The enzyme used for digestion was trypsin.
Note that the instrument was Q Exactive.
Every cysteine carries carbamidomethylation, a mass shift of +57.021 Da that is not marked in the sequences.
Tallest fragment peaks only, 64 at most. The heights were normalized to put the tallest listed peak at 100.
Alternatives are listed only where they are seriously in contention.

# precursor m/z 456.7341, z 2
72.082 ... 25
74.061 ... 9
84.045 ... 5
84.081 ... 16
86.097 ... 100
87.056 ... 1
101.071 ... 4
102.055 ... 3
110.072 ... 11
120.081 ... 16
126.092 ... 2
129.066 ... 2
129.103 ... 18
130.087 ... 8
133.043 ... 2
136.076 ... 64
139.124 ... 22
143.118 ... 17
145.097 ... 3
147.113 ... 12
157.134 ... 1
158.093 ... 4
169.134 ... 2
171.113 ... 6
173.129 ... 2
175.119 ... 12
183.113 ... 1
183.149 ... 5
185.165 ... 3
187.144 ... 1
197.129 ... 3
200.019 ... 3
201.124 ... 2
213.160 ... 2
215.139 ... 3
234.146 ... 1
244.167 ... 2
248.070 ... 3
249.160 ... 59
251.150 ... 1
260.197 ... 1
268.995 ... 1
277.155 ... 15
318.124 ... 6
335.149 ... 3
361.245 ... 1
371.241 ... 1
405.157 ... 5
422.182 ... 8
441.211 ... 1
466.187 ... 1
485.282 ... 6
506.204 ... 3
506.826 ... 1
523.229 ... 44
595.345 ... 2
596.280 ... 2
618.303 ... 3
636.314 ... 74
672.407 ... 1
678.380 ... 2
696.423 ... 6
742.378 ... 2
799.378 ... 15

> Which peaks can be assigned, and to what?
74.061 (imm. T), 86.097 (imm. L/I), 133.043 (imm. C(cam)), 136.076 (imm. Y), 158.093 (y1-NH3), 175.119 (y1), 187.144 (int IT-CO), 197.129 (int IT-H2O), 215.139 (int IT), 248.070 (int SC), 249.160 (a2), 277.155 (b2), 318.124 (y2-NH3), 335.149 (y2), 405.157 (y3-NH3), 422.182 (y3), 506.204 (y4-NH3), 523.229 (y4), 618.303 (y5-H2O), 636.314 (y5), 799.378 (y6)

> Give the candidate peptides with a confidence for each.
LYITSCR, probability 99%

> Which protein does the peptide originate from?
DNA 3'-5' helicase (pcrA, A0A0B7GY07, Treponema phagedenis), residues 605 to 611 (not unique: other genes encoding it, 1).

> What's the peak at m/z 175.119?
The ion at m/z 175.119 is y1, corresponding to the last residue (R), charge 1+.

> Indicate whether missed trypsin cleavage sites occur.
There are none.